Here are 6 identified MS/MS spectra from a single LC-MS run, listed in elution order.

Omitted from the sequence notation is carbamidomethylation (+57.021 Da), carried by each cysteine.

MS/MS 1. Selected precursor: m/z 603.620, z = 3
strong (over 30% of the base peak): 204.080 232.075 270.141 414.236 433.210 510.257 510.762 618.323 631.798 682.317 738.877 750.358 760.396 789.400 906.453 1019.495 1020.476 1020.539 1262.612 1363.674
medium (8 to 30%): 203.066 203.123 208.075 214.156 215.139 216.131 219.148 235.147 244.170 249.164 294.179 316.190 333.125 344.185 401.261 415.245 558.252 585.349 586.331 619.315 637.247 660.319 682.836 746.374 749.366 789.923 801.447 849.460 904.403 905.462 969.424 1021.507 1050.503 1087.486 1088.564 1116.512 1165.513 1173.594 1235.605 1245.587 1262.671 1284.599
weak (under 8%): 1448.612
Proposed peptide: CATITPDENRVEEFK
Posterior probability: 90%
Modifications: only the fixed ones
Precursor neutral mass: 1807.838 Da
Explained peaks:
a2	204.080
b2	232.075
y2	294.179
int TIT	316.190
b3	333.125
y10++	631.798
y11++	682.317
y12++	738.877
y13++	789.400
y8	1050.503
y10-NH3	1245.587
y10	1262.612
y11	1363.674

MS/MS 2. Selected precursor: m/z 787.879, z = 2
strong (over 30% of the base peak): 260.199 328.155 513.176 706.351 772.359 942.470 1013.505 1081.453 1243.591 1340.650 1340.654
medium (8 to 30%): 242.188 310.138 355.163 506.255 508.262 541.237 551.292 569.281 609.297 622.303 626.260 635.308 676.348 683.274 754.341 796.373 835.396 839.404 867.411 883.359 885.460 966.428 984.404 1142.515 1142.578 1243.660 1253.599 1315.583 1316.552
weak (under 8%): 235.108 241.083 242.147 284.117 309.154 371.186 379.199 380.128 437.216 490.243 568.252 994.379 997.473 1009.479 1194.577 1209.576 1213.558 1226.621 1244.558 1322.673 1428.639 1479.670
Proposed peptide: YAPTEAGLHEMDIK
Posterior probability: 99%
Modifications: none
Precursor neutral mass: 1573.743 Da
Explained peaks:
b2	235.108
y2-H2O	242.188
y2	260.199
int GLHE	437.216
y4	506.255
int HEMD	513.176
y11++	622.303
y5	635.308
y13++	706.351
y6-H2O	754.341
y6	772.359
y7	885.460
y8	942.470
y9	1013.505
y11	1243.591
b12	1315.583
y12	1340.650
b13	1428.639

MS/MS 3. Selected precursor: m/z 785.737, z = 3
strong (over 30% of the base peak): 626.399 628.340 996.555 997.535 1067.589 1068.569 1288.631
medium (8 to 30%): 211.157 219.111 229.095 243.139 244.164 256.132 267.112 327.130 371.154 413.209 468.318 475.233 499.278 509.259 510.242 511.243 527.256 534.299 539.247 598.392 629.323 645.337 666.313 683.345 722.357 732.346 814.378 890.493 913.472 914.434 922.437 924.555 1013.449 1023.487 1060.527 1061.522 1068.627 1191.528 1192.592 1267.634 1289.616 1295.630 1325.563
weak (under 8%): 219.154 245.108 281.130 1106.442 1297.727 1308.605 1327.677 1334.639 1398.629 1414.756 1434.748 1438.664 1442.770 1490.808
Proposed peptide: RVVISAPSADAPMFVMGVNHEK
Posterior probability: 90%
Modifications: none
Precursor neutral mass: 2354.189 Da
Explained peaks:
int SAP	256.132
int PSAD	371.154
y3	413.209
y4	527.256
b11++	534.299
int PSADAP	539.247
b6	626.399
y6-NH3	666.313
y6	683.345
y7	814.378
y8	913.472
b10	996.555
y9	1060.527
b11	1067.589
y11	1288.631
a14	1414.756
b14	1442.770

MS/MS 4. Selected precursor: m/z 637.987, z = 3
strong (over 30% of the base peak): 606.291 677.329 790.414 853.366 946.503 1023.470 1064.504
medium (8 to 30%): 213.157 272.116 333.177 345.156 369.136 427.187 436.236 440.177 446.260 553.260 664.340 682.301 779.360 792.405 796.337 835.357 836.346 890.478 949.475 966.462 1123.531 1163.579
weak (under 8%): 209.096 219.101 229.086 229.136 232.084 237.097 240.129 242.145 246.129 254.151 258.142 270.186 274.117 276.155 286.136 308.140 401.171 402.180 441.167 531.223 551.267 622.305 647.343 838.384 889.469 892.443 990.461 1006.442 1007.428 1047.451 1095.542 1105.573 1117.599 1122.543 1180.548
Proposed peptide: CAHALENGLGVIACIGEK
Posterior probability: 99%
Modifications: only the fixed ones
Precursor neutral mass: 1910.939 Da
Explained peaks:
y2-H2O	258.142
y2	276.155
y3	333.177
b3	369.136
int ACIG	402.180
b8++	427.187
y8-H2O++	436.236
b4	440.177
y4	446.260
b5	553.260
y5	606.291
y6	677.329
b6	682.301
y7	790.414
b7	796.337
b8-H2O	835.357
b8-NH3	836.346
b8	853.366
y8	889.469
y9	946.503
b9	966.462
b10-NH3	1006.442
b10	1023.470
b11	1122.543

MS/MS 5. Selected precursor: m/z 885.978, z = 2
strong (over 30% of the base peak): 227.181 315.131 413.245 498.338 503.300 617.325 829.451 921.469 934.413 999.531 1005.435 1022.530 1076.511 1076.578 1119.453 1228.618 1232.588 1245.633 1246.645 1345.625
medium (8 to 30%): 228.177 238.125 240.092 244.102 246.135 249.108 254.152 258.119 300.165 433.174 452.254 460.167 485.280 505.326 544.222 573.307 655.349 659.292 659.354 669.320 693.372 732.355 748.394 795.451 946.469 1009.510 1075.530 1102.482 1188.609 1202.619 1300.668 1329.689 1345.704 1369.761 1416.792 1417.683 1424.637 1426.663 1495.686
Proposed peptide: LLEGIGLETLDNPSATK
Posterior probability: 99%
Modifications: none
Precursor neutral mass: 1769.941 Da
Explained peaks:
b4	413.245
y5-H2O	485.280
y6	617.325
y7	732.355
y16++	829.451
y9	946.469
y10	1075.530
y11	1188.609
y12-NH3	1228.618
y12	1245.633

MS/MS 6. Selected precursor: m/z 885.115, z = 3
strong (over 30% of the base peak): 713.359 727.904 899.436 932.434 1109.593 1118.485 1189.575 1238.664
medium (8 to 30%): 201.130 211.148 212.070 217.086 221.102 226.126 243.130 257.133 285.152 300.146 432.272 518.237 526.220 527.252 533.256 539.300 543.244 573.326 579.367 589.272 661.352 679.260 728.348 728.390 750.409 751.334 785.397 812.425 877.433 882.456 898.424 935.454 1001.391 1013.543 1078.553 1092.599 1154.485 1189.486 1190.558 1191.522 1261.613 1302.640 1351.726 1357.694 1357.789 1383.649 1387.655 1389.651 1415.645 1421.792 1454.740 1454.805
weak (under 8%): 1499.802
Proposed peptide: LPDNVTYEEGALIEPLSVGIHACR
Posterior probability: 90%
Modifications: only the fixed ones
Precursor neutral mass: 2652.323 Da
Explained peaks:
b2	211.148
y4-NH3	526.220
int PDNVT	527.252
y4	543.244
y6	713.359
b7-H2O	785.397
y7	812.425
y8	899.436
b8	932.434
y10	1109.593
b10	1118.485
y23-H2O++	1261.613
b12	1302.640
y12	1351.726

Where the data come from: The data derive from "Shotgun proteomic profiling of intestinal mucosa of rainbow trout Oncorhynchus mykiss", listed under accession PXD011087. Source species: Oncorhynchus mykiss. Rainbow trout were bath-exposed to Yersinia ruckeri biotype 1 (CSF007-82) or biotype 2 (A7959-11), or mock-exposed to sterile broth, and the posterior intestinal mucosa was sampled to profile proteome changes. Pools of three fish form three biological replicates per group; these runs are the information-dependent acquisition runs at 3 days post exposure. Experimental condition: material: posterior intestinal mucosa; treatment: Yersinia ruckeri biotype 1 (CSF007-82) bath exposure; time: 3 days post exposure; extract: FASP tryptic digest. Cleavage enzyme: trypsin. Note that the instrument was TripleTOF 5600.